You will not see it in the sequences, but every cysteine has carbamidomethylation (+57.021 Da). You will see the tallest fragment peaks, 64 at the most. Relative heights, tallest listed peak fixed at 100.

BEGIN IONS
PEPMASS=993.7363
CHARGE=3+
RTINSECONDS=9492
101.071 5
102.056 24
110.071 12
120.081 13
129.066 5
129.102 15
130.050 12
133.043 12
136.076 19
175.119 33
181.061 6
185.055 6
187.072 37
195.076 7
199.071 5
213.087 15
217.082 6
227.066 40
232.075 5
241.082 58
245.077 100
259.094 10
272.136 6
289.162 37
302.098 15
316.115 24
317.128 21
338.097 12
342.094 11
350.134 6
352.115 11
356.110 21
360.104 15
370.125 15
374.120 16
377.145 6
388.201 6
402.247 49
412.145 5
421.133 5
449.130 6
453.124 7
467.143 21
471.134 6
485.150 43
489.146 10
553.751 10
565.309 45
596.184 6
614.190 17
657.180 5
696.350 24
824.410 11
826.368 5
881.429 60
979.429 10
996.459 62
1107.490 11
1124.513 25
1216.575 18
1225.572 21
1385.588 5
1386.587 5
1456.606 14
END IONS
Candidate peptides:
  QEEDEDEGYGEEIACTQN[+0.9840]GQMYLNR (prob. 99%)
Formula: C120H179N33O52S2
Monoisotopic mass: 2978.1818 Da
Bonds covered: 11 of 24
Taxon: Homo sapiens
Precursor neutral mass: 2978.187 Da
Residues whose order the peaks leave open: Q1-A14
Assignments: int(ED) 245.077, y8 996.459, y7 881.429, b2-NH3 241.082, y3 402.247, y4 565.309, b4-NH3 485.150, int(ED-H2O) 227.066, y2 289.162, int(EG) 187.072, y1 175.119, y9 1124.513, int(GEE) 316.115, imm(E) 102.056, y5 696.350, int(GQM) 317.128, y10 1225.572, int(EED-H2O) 356.110, imm(Y) 136.076, b5-NH3 614.190, int(EED) 374.120, int(DED) 360.104, b3-NH3 370.125, int(DEG) 302.098, imm(C(cam)) 133.043, int(DED-H2O) 342.094, y9-NH3 1107.490, y6 824.410, int(EDED) 489.146, int(EE) 259.094, y8-NH3 979.429, y2-NH3 272.136, int(EGY) 350.134, int(ED-CO) 217.082, y11 isotope 1386.587, a1 101.071, y11 1385.588, int(AC) 232.075

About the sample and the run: The sample was taken from Homo sapiens. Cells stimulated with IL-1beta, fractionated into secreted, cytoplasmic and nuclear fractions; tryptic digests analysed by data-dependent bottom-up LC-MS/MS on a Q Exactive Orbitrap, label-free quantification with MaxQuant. Sample details: strain: HUVEC (primary human umbilical vein endothelial cells); material: endothelial cells; treatment: interleukin 1-beta; extract: nuclear protein fraction; method: label-free DDA, Q Exactive. The method of fragmentation was HCD.